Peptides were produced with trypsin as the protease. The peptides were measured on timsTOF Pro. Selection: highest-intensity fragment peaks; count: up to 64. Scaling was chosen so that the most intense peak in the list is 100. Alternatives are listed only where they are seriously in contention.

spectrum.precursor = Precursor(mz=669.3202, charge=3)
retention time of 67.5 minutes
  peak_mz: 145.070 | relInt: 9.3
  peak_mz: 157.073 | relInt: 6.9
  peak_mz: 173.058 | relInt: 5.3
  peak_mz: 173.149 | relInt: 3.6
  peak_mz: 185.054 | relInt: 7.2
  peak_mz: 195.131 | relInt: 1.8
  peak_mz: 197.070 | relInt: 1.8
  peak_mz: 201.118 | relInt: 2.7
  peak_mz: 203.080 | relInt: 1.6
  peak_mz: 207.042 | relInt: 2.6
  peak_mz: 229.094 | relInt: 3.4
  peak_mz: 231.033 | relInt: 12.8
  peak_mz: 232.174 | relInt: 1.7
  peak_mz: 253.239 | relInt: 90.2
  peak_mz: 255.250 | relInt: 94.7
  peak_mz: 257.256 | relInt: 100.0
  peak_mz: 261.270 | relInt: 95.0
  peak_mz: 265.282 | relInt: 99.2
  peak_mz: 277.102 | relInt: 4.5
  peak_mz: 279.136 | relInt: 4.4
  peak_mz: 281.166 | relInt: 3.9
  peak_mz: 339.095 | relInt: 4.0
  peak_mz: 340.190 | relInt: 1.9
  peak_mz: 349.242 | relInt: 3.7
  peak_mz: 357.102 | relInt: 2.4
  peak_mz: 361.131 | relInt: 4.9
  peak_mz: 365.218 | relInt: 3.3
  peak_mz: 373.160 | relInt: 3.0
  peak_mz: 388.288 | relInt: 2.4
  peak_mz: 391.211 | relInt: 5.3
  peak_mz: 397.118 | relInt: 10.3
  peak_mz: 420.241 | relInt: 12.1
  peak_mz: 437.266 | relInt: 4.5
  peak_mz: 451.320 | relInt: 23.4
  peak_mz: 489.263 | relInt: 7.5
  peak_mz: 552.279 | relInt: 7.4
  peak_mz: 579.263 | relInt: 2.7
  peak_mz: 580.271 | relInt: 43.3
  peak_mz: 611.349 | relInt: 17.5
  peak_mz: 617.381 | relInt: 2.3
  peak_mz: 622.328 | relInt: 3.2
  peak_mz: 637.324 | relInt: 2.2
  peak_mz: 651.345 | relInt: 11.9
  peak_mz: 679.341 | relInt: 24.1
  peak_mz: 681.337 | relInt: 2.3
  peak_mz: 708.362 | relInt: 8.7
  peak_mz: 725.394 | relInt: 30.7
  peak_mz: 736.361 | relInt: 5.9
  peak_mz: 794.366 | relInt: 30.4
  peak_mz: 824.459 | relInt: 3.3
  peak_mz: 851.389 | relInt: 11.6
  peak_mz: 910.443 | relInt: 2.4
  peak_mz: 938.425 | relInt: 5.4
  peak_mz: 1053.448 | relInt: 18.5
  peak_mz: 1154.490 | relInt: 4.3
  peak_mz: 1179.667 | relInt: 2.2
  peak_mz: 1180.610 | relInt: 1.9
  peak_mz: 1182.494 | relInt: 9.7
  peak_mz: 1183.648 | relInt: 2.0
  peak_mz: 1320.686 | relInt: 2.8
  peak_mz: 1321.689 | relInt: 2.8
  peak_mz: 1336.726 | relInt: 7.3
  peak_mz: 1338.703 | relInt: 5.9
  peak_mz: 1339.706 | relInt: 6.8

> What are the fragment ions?
451.320 y1, 611.349 y2, 725.394 y3, 824.459 y4, 420.241 b1, 580.271 b2, 679.341 b3, 794.366 b4, 851.389 b5, 938.425 b6, 1053.448 b7, 1182.494 b8, 708.362 y3-NH3, 552.279 a2, 651.345 a3, 1154.490 a8

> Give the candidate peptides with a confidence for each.
(+304.21)-DC(+57.02)VDGSDEVNC(+57.02)K(+304.21) (very high)